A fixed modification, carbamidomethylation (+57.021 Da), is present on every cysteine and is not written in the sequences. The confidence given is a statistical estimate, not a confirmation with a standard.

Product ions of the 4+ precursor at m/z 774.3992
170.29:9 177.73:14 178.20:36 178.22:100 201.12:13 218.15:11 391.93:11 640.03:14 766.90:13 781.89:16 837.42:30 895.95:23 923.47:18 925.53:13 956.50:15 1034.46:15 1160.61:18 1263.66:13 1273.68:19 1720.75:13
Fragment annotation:
- y10, 1160.61
- y11 +I, 1273.68
- y13 2+ +CE, 781.89
- b13 2+, 766.90
- y14-NH3 2+, 837.42
- a2, 201.12
Hits:
1. EVVK[GG]HPSVESVVQCEIDEDVIQVSKK, probability 60%

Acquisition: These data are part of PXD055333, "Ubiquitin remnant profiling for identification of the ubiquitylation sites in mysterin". The sample was taken from Homo sapiens. The sample: strain: HEK293T; material: cells; genotype: mysterin wild type overexpression; extract: K-ε-GG ubiquitin remnant peptide enrichment. Enzymatic digestion was performed using trypsin. Acquired on Orbitrap Fusion Lumos with HCD.